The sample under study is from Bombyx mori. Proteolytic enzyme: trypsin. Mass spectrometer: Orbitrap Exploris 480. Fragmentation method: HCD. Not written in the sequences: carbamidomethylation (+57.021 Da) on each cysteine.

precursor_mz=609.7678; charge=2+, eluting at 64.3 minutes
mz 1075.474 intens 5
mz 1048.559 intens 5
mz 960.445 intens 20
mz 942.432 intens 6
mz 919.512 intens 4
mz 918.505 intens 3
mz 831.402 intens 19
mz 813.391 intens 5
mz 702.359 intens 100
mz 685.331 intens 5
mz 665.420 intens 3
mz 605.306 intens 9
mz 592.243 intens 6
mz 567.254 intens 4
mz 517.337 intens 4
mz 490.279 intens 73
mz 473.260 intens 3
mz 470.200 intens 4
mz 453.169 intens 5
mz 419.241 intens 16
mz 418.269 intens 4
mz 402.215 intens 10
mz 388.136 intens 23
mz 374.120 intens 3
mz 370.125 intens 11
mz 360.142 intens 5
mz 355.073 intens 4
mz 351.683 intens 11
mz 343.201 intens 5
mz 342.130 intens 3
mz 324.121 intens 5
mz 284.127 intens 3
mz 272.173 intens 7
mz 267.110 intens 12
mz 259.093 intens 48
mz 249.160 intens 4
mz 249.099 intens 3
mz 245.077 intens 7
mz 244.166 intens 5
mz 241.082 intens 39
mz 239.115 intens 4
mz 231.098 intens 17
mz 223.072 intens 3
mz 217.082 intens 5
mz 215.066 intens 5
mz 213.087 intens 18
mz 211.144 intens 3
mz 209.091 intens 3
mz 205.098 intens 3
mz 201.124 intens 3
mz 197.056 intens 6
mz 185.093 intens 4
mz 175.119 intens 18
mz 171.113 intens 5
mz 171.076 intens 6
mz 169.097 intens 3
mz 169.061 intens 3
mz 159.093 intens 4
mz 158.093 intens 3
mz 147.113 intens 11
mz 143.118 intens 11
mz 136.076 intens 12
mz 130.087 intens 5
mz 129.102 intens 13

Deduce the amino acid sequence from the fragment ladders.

The precursor appears at m/z 609.7678 with charge 2+; its neutral mass is 1217.521 Da.

The y ladder begins at 19.018 (water plus a proton) and is read from the C-terminus:
y1 175.119: +156.101 = R
y3 419.241: +244.122 = maybe F + P, or L/I + M; order not shown
y4 490.279: +71.038 = A
y5 605.306: +115.027 = D
y6 702.359: +97.053 = P
y7 831.402: +129.043 = E
y8 960.445: +129.043 = E
y9 1075.474: +115.029 = D
MH+ - last y ion: 143.05 = T with the terminal +42.01

b series, read from the N-terminus, starting from a proton (1.007):
b2 259.093: +258.086 = tentatively E + E
b3 388.136: +129.043 = E

So far the sequence reads (+42.01)-TDEEPDA[244.122]R, with masses in place of the unread parts.

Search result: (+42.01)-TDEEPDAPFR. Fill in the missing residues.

The gap of 244.122 is PF, calculated 244.121.
The peptide's calculated mass is 1217.520 Da.

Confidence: fairly high
Peak identities: 158.093 y1-NH3, 169.097 int(AP), 175.119 y1, 185.093 int(PD-CO), 213.087 int(PD), 217.082 int(DE-CO), 231.098 a2, 241.082 b2-H2O, 245.077 int(DE), 259.093 b2, 284.127 int(PDA), 324.121 int(EPD-H2O), 342.130 int(EPD), 351.683 y6²⁺, 360.142 a3, 370.125 b3-H2O, 374.120 int(DEE), 388.136 b3, 402.215 y3-NH3, 419.241 y3, 490.279 y4, 605.306 y5, 685.331 y6-NH3, 702.359 y6, 813.391 y7-H2O, 831.402 y7, 942.432 y8-H2O, 960.445 y8, 1075.474 y9